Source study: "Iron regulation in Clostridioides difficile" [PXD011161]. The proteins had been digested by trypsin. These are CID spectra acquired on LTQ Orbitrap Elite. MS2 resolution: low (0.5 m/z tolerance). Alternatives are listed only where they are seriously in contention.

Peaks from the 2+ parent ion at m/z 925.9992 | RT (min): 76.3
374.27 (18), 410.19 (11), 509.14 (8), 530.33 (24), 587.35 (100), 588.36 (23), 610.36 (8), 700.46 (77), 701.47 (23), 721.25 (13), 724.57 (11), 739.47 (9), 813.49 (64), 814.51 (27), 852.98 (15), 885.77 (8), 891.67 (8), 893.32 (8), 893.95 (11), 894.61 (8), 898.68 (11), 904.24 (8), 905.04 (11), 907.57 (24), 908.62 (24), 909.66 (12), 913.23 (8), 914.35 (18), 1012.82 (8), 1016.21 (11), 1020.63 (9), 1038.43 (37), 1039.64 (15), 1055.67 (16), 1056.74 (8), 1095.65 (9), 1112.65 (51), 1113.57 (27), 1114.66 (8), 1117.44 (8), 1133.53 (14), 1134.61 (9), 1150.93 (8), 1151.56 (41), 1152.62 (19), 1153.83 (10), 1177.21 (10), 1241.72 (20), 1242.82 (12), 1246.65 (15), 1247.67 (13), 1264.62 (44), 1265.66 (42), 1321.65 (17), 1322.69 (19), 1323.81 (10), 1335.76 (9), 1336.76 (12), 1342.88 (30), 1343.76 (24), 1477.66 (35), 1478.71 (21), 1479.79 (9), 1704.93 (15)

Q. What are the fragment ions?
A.
- 374.27: y3
- 410.19: b3
- 509.14: b4
- 530.33: y5
- 587.35: y6
- 588.36: y6 iso1
- 610.36: b5
- 700.46: y7
- 701.47: y7 iso1
- 721.25: b6-H2O
- 739.47: b6
- 813.49: y8
- 814.51: y8 iso1
- 908.62: y9-H2O
- 909.66: y9-H2O iso1
- 1038.43: b9
- 1055.67: y10
- 1056.74: y10 iso1
- 1095.65: y11-NH3
- 1112.65: y11
- 1113.57: y11 iso1
- 1133.53: b10-H2O
- 1134.61: b10-H2O iso1
- 1151.56: b10
- 1152.62: b10 iso1
- 1241.72: y12
- 1242.82: y12 iso1
- 1246.65: b11-H2O
- 1247.67: b11-H2O iso1
- 1264.62: b11
- 1265.66: b11 iso1
- 1321.65: b12
- 1342.88: y13
- 1343.76: y13 iso1
- 1477.66: b14
- 1478.71: b14 iso1
- 1704.93: b16

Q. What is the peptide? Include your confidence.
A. FFDVTEGEILLGGVNIK
How sure: secure
Not ruled out: n/a